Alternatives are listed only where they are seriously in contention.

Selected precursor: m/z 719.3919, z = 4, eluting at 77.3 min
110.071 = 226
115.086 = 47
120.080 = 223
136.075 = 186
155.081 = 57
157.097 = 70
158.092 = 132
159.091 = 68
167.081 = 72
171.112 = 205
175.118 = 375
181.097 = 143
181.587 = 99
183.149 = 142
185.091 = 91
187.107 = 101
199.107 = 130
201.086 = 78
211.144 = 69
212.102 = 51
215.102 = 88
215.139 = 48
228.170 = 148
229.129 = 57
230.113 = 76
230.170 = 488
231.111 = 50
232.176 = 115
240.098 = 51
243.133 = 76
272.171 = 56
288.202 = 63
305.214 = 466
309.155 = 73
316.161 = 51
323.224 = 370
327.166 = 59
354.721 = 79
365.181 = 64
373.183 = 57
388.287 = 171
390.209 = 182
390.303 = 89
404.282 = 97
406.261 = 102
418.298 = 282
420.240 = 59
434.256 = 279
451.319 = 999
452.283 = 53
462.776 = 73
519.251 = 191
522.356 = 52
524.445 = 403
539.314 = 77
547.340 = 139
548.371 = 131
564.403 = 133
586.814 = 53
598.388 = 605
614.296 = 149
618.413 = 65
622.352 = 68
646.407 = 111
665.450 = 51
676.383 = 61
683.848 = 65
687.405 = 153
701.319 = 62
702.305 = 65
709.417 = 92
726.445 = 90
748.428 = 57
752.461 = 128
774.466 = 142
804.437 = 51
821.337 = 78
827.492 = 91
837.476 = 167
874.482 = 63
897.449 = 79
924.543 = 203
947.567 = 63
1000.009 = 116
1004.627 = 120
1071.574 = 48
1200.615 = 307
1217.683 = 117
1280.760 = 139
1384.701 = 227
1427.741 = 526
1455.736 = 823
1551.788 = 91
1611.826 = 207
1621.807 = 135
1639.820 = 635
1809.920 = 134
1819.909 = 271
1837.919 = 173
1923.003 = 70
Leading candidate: [TMTpro]-EASRPPEEPSAPSPTLPTQFK[TMTpro]
Probability: 99%
Competing matches: none close
Modifications: a TMTpro tag on the N-terminus and a TMTpro tag on K21
Chemical formula: C116[13C]14H206N28[15N]4O40
Monoisotopic mass: 2873.5420 Da
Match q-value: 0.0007
Protein match: Negative elongation factor A (Nelfa, Q8BG30)
Precursor neutral mass: 2873.538 Da
Residues whose order the peaks leave open: A2-R4, P5-E7, P9-S10, P12-S13, P14-T15
Peaks accounted for: immonium F (120.080) | whole tag (305.214) | int. PTQ-H2O (309.155) | int. PTQ (327.166) | a1 (406.261) | b1 (434.256) | y1 (451.319) | y5^2 (462.776) | y2 (598.388) | b10-H2O^2 (683.848) | y3-NH3 (709.417) | y3 (726.445) | b4 (748.428) | y4 (827.492) | y5 (924.543) | b7 (1071.574) | b8 (1200.615) | b10 (1384.701) | a11 (1427.741) | b11 (1455.736) | a13 (1611.826) | b13-H2O (1621.807) | b13 (1639.820) | a15 (1809.920) | b15-H2O (1819.909) | b15 (1837.919)

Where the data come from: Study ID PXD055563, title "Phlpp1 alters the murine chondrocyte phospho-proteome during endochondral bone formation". The sample was taken from Mus musculus. Sample details: material: chondrocytes; extract: total protein (unenriched); fraction: 01. The peptides result from digestion with trypsin. Data acquired on Orbitrap Fusion Lumos.